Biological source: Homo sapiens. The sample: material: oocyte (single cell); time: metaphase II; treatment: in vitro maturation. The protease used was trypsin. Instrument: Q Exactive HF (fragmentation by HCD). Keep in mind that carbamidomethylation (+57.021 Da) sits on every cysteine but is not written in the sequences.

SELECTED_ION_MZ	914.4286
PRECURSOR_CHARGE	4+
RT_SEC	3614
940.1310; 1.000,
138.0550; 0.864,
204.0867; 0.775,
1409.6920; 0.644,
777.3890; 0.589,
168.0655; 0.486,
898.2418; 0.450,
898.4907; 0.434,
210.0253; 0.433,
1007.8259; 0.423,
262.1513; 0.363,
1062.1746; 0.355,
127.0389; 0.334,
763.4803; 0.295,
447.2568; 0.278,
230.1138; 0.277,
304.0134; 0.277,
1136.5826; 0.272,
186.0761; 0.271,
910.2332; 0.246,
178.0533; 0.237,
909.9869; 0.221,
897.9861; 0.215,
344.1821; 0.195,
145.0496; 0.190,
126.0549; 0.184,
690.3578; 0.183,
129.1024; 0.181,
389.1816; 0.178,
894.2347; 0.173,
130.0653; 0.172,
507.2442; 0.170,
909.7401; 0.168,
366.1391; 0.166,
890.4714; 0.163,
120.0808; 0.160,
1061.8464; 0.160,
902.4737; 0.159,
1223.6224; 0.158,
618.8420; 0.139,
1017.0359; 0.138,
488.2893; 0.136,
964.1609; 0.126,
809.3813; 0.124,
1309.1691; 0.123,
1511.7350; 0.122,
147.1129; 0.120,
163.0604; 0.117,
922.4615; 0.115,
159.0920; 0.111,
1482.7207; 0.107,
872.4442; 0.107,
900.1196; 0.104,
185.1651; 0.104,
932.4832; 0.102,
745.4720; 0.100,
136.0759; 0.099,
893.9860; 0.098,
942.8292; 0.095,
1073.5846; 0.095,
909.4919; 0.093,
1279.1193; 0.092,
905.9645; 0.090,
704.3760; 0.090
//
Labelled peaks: no ion series assigned
Best match: none found
Precursor neutral mass: 3653.685 Da